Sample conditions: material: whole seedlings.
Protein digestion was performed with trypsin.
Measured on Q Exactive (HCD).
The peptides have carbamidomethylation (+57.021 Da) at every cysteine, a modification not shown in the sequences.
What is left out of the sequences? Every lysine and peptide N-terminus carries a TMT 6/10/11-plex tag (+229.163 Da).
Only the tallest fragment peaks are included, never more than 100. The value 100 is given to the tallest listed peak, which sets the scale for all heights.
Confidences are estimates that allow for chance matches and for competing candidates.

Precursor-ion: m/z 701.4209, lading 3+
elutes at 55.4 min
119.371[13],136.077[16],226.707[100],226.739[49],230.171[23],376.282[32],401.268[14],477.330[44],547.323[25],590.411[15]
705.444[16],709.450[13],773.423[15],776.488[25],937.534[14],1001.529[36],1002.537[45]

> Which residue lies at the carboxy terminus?
Lysine, written K.

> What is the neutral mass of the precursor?
2101.241 Da. Working: subtract the proton mass 1.00728 from the m/z, then multiply by 3.

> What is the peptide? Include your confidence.
M(+15.99)LGPEIDLIVADITK - 0.99

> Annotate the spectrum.
376.282: y1 +K, 477.330: y2 +T, 590.411: y3 +I, 705.444: y4 +D, 776.488: y5 +A, 547.323: b3 +M(+15.99)LG, 773.423: b5 +PE, 1001.529: b7 +ID, 230.171: y2-H2O++, 937.534: b7-CH4SO, 1002.537: b7 iso1

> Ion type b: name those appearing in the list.
b3, b5 and b7.

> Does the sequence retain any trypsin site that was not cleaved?
Count: 0.

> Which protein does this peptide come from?
NAD(P)-binding Rossmann-fold superfamily protein (At4g18810, F4JRN8), residues 162 to 176 (shared; other genes: 2).

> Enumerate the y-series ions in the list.
y1, y2, y3, y4 and y5.